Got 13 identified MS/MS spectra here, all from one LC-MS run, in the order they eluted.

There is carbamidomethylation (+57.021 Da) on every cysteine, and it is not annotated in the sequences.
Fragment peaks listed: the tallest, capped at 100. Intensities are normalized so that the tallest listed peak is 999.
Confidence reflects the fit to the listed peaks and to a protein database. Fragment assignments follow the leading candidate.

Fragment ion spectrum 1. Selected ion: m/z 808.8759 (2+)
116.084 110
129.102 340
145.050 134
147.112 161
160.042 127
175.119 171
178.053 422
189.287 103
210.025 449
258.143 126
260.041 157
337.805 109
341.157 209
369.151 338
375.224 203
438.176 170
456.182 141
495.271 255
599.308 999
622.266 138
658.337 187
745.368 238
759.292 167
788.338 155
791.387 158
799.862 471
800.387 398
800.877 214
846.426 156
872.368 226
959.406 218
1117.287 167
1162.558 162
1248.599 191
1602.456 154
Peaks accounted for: 147.112 [y1] | 375.224 [y3] | 658.337 [y6] | 745.368 [y7] | 1248.599 [y12] | 369.151 [b4] | 456.182 [b5] | 759.292 [b8] | 872.368 [b9] | 959.406 [b10] | 129.102 [y1-H2O] | 258.143 [y2-H2O] | 438.176 [b5-H2O] | 341.157 [a4] | 799.862 [parent-H2O++]
First choice: SSGHSSSELSPDAVEK
Match probability: 0.90

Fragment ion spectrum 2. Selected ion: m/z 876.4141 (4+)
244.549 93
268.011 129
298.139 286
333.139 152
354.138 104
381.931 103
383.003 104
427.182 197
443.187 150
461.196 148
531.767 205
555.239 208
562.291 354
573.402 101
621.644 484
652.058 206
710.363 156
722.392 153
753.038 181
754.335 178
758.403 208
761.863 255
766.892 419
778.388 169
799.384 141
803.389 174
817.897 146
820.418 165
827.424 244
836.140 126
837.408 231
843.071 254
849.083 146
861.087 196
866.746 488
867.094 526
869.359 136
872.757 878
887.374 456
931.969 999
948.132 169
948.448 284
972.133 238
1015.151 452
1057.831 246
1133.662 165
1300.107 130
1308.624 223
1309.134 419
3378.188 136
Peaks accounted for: 333.139 [y4] | 461.196 [y5] | 887.374 [y9] | 722.392 [b6] | 531.767 [b9++] | 931.969 [b17++] | 621.644 [b17+++] | 753.038 [b21+++] | 849.083 [b24+++] | 1308.624 [b25++] | 872.757 [b25+++] | 948.132 [b27+++] | 443.187 [y5-H2O] | 869.359 [y9-H2O] | 1300.107 [b25-NH3++] | 298.139 [int. PAE] | 427.182 [int. PEAE] | 555.239 [int. PEAEQ] | 1309.134 [b25++ iso1]
First choice: RPENPKPQDGKETKAADPPAENSSAPEAEQGGAE
Match probability: 0.90

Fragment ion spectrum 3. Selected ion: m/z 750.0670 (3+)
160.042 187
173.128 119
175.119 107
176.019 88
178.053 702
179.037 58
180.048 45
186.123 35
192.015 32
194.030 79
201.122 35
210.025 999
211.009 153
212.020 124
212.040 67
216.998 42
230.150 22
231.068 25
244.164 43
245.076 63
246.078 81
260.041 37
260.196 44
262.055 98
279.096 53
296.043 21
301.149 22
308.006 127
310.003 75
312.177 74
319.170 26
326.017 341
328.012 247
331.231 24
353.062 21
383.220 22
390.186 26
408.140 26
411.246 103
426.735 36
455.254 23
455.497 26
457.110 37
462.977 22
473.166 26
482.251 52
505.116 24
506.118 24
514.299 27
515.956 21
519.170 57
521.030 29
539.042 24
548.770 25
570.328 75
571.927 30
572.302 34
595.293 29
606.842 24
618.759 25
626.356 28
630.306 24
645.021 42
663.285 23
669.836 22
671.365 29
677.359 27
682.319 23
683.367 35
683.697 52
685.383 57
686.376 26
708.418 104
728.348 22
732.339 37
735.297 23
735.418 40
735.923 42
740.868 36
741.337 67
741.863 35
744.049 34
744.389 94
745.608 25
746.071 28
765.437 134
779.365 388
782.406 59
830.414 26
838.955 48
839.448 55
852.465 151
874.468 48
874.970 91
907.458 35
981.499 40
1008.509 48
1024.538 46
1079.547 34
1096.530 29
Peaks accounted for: 175.119 [y1] | 319.170 [y3] | 682.319 [y6] | 779.365 [y7] | 390.186 [y7++] | 907.458 [y8] | 1008.509 [y9] | 1079.547 [y10] | 782.406 [y14++] | 838.955 [y15++] | 874.468 [y16++] | 645.021 [y18+++] | 1024.538 [y19++] | 201.122 [b2] | 572.302 [b6] | 685.383 [b7] | 671.365 [b13++] | 735.418 [b14++] | 173.128 [a2] | 744.389 [parent-NH3+++] | 735.923 [b14++ iso1] | 874.970 [y16++ iso1]
First choice: SLDGKAIKVEQATKPSFESGR
Match probability: 0.99

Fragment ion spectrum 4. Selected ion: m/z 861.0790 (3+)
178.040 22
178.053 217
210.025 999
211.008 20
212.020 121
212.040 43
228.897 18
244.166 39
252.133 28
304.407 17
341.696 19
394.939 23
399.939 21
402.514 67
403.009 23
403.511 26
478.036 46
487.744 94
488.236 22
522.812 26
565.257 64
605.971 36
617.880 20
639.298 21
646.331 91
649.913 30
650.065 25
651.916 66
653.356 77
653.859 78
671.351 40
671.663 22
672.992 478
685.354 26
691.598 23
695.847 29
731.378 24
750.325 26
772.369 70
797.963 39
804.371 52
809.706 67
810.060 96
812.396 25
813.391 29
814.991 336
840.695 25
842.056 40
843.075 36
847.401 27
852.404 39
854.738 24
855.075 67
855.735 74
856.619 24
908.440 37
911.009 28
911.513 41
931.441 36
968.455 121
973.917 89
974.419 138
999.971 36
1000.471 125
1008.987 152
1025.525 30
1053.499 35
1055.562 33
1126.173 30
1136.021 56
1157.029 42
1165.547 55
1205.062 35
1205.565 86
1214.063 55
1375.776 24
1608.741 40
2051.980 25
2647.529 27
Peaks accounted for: 646.331 [y6] | 487.744 [y9++] | 772.369 [y14++] | 1008.987 [y18++] | 1165.547 [y21++] | 1214.063 [y22++] | 252.133 [b3] | 565.257 [b6] | 804.371 [b15++] | 968.455 [b18++] | 999.971 [y18-H2O++] | 1000.471 [y18-NH3++] | 1157.029 [y21-NH3++] | 1205.062 [y22-H2O++] | 1205.565 [y22-NH3++] | 855.075 [parent-H2O+++]
First choice: GPPPTDPYGRPPPYDRGDYGPPGR
Match probability: 0.90

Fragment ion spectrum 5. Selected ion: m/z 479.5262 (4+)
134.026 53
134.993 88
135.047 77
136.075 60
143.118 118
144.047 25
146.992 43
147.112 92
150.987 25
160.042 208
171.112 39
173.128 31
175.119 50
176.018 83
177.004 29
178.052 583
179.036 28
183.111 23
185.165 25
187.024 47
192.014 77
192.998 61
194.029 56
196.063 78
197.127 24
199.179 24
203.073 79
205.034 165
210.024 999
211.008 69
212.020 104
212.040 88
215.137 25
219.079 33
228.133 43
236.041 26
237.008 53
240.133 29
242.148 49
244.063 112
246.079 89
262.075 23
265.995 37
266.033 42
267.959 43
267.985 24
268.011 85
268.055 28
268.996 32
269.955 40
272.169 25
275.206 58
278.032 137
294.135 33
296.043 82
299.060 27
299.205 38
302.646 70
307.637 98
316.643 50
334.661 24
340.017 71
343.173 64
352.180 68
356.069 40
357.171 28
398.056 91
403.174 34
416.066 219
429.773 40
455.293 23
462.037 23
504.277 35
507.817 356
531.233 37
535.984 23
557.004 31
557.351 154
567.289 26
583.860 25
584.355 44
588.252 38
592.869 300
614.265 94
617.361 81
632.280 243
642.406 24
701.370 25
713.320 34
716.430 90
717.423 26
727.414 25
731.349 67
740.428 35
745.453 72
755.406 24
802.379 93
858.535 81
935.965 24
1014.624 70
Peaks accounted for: 147.112 [y1] | 275.206 [y2] | 617.361 [y5] | 745.453 [y6] | 858.535 [y7] | 429.773 [y7++] | 1014.624 [y9] | 507.817 [y9++] | 557.351 [y10++] | 592.869 [y11++] | 642.406 [y12++] | 557.004 [y15+++] | 403.174 [b3] | 531.233 [b4] | 632.280 [b5] | 316.643 [b5++] | 731.349 [b6] | 802.379 [b7] | 583.860 [y11-H2O++] | 584.355 [y11-NH3++] | 614.265 [b5-H2O] | 307.637 [b5-H2O++] | 357.171 [b6-H2O++] | 219.079 [a2] | 228.133 [int. AVG] | 455.293 [int. VIKN]
First choice: DMRQTVAVGVIKNVEKK
Match probability: 0.99

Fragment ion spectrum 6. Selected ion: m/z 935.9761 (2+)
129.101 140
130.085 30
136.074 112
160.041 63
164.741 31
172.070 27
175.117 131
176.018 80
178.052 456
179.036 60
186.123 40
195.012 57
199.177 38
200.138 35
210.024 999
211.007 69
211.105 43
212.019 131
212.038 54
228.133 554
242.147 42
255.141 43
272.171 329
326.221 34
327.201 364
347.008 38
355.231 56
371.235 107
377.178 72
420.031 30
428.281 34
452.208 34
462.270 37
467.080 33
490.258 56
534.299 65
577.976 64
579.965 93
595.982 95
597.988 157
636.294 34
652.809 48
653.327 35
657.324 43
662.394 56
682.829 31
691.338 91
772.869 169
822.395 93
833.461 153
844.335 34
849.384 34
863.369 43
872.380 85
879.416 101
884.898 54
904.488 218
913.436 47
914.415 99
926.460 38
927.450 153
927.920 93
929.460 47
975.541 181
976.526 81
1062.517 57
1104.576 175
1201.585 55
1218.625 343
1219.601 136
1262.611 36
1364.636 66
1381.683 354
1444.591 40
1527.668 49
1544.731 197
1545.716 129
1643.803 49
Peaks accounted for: 175.117 [y1] | 272.171 [y2] | 371.235 [y3] | 534.299 [y4] | 662.394 [y5] | 833.461 [y7] | 904.488 [y8] | 975.541 [y9] | 1104.576 [y10] | 1218.625 [y11] | 1381.683 [y12] | 691.338 [y12++] | 1544.731 [y13] | 772.869 [y13++] | 1643.803 [y14] | 822.395 [y14++] | 879.416 [y15++] | 228.133 [b2] | 327.201 [b3] | 490.258 [b4] | 653.327 [b5] | 255.141 [y2-NH3] | 1201.585 [y11-NH3] | 1364.636 [y12-NH3] | 682.829 [y12-NH3++] | 211.105 [b2-NH3] | 636.294 [b5-NH3] | 200.138 [a2] | 462.270 [a4] | 927.450 [parent-NH3++] | 172.070 [int. GN] | 377.178 [int. NVY] | 136.074 [imm(Y)]
First choice: INVYYNEAAGNKYVPR
Match probability: 0.99

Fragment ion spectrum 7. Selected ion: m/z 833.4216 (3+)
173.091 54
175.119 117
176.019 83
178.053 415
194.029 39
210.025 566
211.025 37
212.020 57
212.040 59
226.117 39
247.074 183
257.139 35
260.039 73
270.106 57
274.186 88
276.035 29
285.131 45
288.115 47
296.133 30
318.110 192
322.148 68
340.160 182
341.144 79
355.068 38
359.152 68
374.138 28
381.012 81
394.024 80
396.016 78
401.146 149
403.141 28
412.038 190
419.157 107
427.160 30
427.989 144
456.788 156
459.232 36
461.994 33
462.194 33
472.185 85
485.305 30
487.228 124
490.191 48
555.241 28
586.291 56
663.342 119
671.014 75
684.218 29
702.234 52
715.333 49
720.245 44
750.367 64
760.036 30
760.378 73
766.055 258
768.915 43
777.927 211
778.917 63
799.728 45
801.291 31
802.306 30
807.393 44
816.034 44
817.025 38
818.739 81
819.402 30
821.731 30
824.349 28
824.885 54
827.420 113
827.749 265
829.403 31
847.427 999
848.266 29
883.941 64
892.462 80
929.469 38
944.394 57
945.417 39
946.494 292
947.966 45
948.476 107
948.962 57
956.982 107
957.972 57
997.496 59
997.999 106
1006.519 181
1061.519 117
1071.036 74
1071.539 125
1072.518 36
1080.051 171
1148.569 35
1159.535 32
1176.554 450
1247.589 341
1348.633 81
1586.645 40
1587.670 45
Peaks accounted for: 175.119 [y1] | 456.788 [y7++] | 777.927 [y13++] | 892.462 [y16++] | 956.982 [y17++] | 1006.519 [y18++] | 1080.051 [y19++] | 1148.569 [y20++] | 766.055 [y20+++] | 340.160 [b3] | 487.228 [b4] | 586.291 [b5] | 715.333 [b6] | 944.394 [b9] | 768.915 [y13-H2O++] | 883.941 [y16-NH3++] | 947.966 [y17-H2O++] | 948.476 [y17-NH3++] | 997.496 [y18-H2O++] | 997.999 [y18-NH3++] | 1071.036 [y19-H2O++] | 1071.539 [y19-NH3++] | 322.148 [b3-H2O] | 459.232 [a4] | 827.420 [parent-H2O+++] | 827.749 [parent-NH3+++]
First choice: TTHFVEGGDAGNREDQINRLIR
Match probability: 0.90

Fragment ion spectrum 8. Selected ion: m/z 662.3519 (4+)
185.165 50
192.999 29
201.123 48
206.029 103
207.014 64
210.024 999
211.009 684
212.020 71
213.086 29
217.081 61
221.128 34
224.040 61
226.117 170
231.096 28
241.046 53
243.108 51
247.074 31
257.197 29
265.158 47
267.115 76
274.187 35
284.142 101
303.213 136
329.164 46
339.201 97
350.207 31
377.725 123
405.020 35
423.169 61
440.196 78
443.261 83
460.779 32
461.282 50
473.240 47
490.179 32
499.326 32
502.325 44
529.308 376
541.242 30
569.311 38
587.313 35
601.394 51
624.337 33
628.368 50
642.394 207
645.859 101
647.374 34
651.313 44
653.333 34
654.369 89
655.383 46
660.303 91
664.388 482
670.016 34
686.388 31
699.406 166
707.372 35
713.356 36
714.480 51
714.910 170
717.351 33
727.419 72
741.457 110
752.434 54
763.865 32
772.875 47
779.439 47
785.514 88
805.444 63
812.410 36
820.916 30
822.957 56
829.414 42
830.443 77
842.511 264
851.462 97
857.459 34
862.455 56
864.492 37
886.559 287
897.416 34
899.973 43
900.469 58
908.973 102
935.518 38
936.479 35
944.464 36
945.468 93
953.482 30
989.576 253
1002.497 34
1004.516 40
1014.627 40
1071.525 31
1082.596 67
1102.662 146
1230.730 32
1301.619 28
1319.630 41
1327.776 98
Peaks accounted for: 303.213 [y2] | 529.308 [y4] | 265.158 [y4++] | 642.394 [y5] | 741.457 [y6] | 842.511 [y7] | 989.576 [y8] | 1102.662 [y9] | 1230.730 [y10] | 1327.776 [y11] | 664.388 [y11++] | 443.261 [y11+++] | 714.910 [y12++] | 779.439 [y13++] | 822.957 [y14++] | 851.462 [y15++] | 908.973 [y16++] | 257.197 [b2] | 499.326 [b4] | 628.368 [b5] | 699.406 [b6] | 350.207 [b6++] | 830.443 [b7] | 945.468 [b8] | 473.240 [b8++] | 1002.497 [b9] | 1319.630 [b12] | 660.303 [b12++] | 772.875 [b14++] | 829.414 [b15++] | 953.482 [b17++] | 655.383 [y11-H2O++] | 899.973 [y16-H2O++] | 900.469 [y16-NH3++] | 1071.525 [b10-H2O] | 1301.619 [b12-H2O] | 651.313 [b12-H2O++] | 763.865 [b14-H2O++] | 944.464 [b17-H2O++] | 201.123 [int. TV] | 213.086 [int. ET-H2O] | 217.081 [int. SE] | 226.117 [int. PQ] | 231.096 [int. ET] | 247.074 [int. MD] | 339.201 [int. PQL] | 686.388 [int. PQLFTV]
First choice: KKIEEAMDGSETPQLFTVLPEKR
Match probability: 0.99

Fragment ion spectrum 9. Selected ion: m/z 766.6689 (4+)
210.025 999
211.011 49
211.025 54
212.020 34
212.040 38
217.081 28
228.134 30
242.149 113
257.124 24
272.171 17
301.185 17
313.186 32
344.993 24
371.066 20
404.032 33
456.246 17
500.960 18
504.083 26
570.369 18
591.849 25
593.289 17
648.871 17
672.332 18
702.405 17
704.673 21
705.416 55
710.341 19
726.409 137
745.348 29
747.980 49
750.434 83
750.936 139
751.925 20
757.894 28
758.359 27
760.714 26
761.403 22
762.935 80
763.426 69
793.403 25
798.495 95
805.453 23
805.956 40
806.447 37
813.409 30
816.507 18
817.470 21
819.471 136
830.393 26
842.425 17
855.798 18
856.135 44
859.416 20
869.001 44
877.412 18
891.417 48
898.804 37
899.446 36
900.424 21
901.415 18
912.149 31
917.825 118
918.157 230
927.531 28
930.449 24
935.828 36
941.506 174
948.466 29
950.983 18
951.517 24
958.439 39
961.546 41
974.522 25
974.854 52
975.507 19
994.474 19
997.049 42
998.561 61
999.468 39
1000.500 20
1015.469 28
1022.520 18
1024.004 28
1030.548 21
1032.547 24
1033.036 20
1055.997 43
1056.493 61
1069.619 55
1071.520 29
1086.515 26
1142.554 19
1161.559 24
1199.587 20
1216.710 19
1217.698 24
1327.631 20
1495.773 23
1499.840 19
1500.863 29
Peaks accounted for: 798.495 [y7] | 927.531 [y8] | 998.561 [y9] | 1069.619 [y10] | 591.849 [y11++] | 648.871 [y12++] | 705.416 [y13++] | 762.935 [y14++] | 819.471 [y15++] | 869.001 [y16++] | 961.546 [y18++] | 997.049 [y19++] | 817.470 [y23+++] | 855.798 [y24+++] | 898.804 [y25+++] | 917.825 [y26+++] | 941.506 [y27+++] | 974.522 [y28+++] | 242.149 [b3] | 313.186 [b4] | 958.439 [b10] | 1071.520 [b11] | 1142.554 [b12] | 1199.587 [b13] | 1327.631 [b14] | 761.403 [b16-H2O++] | 930.449 [a10] | 228.134 [int. VAG] | 257.124 [int. AGQ] | 456.246 [int. QVLD] | 856.135 [y24+++ iso1] | 918.157 [y26+++ iso1] | 974.854 [y28+++ iso1]
First choice: AAVAGEDGRMIAGQVLDINLAAEPKVNRGK
Match probability: 0.90

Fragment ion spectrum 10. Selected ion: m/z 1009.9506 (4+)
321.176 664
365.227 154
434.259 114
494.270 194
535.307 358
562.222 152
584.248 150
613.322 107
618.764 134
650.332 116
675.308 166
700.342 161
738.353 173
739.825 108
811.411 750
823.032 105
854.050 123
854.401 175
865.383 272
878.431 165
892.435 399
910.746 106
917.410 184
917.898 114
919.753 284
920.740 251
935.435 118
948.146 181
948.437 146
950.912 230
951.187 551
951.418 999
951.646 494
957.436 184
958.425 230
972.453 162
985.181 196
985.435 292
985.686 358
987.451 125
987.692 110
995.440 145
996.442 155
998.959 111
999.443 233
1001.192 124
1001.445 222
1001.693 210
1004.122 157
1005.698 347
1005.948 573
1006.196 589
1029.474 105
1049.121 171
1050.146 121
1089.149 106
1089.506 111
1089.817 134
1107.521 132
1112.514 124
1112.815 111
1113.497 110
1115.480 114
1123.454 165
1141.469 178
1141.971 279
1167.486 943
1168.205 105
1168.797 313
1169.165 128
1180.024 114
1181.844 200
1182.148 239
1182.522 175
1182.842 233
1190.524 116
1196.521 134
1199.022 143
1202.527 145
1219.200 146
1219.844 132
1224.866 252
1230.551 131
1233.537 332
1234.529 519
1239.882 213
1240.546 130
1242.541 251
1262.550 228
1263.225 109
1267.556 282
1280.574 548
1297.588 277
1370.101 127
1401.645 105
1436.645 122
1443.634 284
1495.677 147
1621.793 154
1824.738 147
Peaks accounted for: 321.176 [y3] | 434.259 [y4] | 535.307 [y5] | 650.332 [y6] | 892.435 [y8] | 1167.486 [y10] | 584.248 [y10++] | 1280.574 [y11] | 1443.634 [y12] | 878.431 [y15++] | 738.353 [y19+++] | 1029.474 [y27+++] | 1181.844 [y30+++] | 1224.866 [y31+++] | 1267.556 [y32+++] | 950.912 [y32++++] | 985.181 [y33++++] | 365.227 [b3] | 494.270 [b4] | 562.222 [b9++] | 618.764 [b10++] | 675.308 [b11++] | 739.825 [b12++] | 1824.738 [b15] | 1141.469 [b19++] | 1233.537 [b21++] | 1297.588 [b22++] | 865.383 [b22+++] | 957.436 [b24+++] | 1049.121 [b26+++] | 1370.101 [b23-H2O++] | 1005.698 [parent-NH3++++] | 985.435 [y33++++ iso1] | 985.686 [y33++++ iso2] | 1005.948 [parent-NH3++++ iso1] | 1006.196 [parent-NH3++++ iso2] | 1141.971 [b19++ iso1]
First choice: VHKECCHGDLLECADDRADLAKYICDNQDTISSK
Match probability: 0.99

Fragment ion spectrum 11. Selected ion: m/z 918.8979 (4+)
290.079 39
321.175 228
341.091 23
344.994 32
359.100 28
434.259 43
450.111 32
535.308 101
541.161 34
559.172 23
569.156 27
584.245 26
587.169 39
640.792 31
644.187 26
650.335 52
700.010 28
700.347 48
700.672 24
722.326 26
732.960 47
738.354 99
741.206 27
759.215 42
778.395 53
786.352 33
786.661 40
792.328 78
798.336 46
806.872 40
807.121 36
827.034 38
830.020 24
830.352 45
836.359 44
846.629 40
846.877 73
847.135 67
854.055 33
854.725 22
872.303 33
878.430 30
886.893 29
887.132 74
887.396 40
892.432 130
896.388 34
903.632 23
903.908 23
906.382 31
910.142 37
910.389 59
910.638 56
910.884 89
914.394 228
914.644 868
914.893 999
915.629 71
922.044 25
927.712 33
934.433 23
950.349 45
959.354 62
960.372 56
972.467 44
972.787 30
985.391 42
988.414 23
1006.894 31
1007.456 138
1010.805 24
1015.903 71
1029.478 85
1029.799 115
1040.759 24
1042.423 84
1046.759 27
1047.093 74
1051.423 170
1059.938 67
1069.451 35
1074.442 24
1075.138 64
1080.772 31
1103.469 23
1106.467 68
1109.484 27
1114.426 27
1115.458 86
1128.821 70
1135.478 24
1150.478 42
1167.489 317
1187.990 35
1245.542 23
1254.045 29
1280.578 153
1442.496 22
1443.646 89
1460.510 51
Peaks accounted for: 321.175 [y3] | 434.259 [y4] | 535.308 [y5] | 650.335 [y6] | 778.395 [y7] | 892.432 [y8] | 1007.456 [y9] | 1167.489 [y10] | 584.245 [y10++] | 1280.578 [y11] | 640.792 [y11++] | 1443.646 [y12] | 722.326 [y12++] | 878.430 [y15++] | 700.010 [y18+++] | 738.354 [y19+++] | 934.433 [y24+++] | 1029.478 [y27+++] | 846.629 [y29++++] | 290.079 [b2] | 450.111 [b3] | 587.169 [b4] | 644.187 [b5] | 759.215 [b6] | 872.303 [b7] | 985.391 [b8] | 1114.426 [b9] | 1460.510 [b12] | 959.354 [b16++] | 1015.903 [b17++] | 1051.423 [b18++] | 1115.458 [b19++] | 798.336 [b20+++] | 927.712 [b23+++] | 1046.759 [b26+++] | 1150.478 [y10-NH3] | 569.156 [b4-H2O] | 741.206 [b6-H2O] | 1442.496 [b12-H2O] | 950.349 [b16-H2O++] | 1006.894 [b17-H2O++] | 1042.423 [b18-H2O++] | 1106.467 [b19-H2O++] | 1187.990 [b20-H2O++] | 559.172 [a4] | 914.394 [parent-H2O++++] | 914.644 [parent-NH3++++] | 700.347 [y18+++ iso1] | 846.877 [y29++++ iso1] | 847.135 [y29++++ iso2] | 914.893 [parent-NH3++++ iso1] | 1047.093 [b26+++ iso1]
First choice: ECCHGDLLECADDRADLAKYICDNQDTISSK
Match probability: 0.99

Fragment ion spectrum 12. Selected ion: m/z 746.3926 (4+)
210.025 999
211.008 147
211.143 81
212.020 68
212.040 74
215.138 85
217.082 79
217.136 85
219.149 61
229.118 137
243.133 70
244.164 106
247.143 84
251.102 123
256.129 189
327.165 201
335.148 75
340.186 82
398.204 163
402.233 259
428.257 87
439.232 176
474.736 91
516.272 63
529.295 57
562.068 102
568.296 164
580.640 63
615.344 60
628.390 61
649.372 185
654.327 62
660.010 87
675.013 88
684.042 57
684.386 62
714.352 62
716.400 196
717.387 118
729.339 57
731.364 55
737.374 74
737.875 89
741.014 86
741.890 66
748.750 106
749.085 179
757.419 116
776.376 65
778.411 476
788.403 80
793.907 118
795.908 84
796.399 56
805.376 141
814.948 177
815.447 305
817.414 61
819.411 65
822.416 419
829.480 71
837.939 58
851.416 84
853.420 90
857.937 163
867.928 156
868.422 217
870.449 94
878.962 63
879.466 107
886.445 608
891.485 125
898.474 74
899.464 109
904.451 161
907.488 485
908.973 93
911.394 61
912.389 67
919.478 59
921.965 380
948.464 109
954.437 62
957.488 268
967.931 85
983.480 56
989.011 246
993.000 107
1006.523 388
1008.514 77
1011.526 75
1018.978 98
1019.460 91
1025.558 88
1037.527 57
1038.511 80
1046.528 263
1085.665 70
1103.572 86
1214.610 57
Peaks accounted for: 402.233 [y4] | 516.272 [y5] | 615.344 [y6] | 716.400 [y7] | 829.480 [y8] | 1085.665 [y10] | 628.390 [y12++] | 757.419 [y14++] | 814.948 [y15++] | 878.962 [y16++] | 907.488 [y17++] | 989.011 [y18++] | 1046.528 [y19++] | 439.232 [b3] | 649.372 [b5] | 778.411 [b6] | 891.485 [b7] | 1006.523 [b8] | 684.386 [y13-NH3++] | 870.449 [y16-NH3++] | 898.474 [y17-H2O++] | 1037.527 [y19-H2O++] | 741.890 [parent-H2O++++] | 256.129 [int. PGT] | 340.186 [int. PLE] | 568.296 [int. PLEID] | 815.447 [y15++ iso1] | 879.466 [y16++ iso1]
First choice: KFYPLEIDYGQDEEAVKKLTVNPGTK
Match probability: 0.99

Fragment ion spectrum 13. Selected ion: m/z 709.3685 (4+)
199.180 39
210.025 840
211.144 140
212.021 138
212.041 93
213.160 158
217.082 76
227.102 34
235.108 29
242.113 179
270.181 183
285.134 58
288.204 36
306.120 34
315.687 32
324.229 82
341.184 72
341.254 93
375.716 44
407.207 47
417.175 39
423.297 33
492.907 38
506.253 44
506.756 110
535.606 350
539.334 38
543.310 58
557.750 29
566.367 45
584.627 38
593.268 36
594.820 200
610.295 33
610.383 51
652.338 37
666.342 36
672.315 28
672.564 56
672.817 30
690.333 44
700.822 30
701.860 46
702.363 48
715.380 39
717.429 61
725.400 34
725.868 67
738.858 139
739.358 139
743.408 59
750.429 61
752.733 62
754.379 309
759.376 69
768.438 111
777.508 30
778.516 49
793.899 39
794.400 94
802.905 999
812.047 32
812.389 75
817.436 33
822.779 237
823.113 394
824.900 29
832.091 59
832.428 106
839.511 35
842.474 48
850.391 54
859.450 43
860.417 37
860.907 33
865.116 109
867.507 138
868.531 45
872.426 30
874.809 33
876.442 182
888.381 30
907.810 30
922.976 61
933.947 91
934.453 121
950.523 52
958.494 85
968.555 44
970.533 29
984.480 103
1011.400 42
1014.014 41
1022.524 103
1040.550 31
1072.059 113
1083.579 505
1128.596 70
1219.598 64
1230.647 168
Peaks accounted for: 717.429 [y6] | 594.820 [y10++] | 652.338 [y11++] | 725.868 [y12++] | 754.379 [y13++] | 802.905 [y14++] | 535.606 [y14+++] | 876.442 [y15++] | 584.627 [y15+++] | 933.947 [y16++] | 984.480 [y17++] | 794.400 [y21+++] | 832.091 [y22+++] | 865.116 [y23+++] | 907.810 [y24+++] | 242.113 [b2] | 341.184 [b3] | 768.438 [b7] | 867.507 [b8] | 968.555 [b9] | 1083.579 [b10] | 1230.647 [b11] | 793.899 [y14-H2O++] | 750.429 [b7-H2O] | 375.716 [b7-H2O++] | 839.511 [a8] | 213.160 [int. VL] | 217.082 [int. TD] | 417.175 [int. DFPG] | 832.428 [y22+++ iso1] | 934.453 [y16++ iso1]
First choice: [Acetyl]-AQVLRGTVTDFPGFDERADAETLRK
Match probability: 0.99

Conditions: Species listed for the study: Homo sapiens and Mus musculus. The peptides result from digestion with trypsin. These spectra were measured on Q Exactive.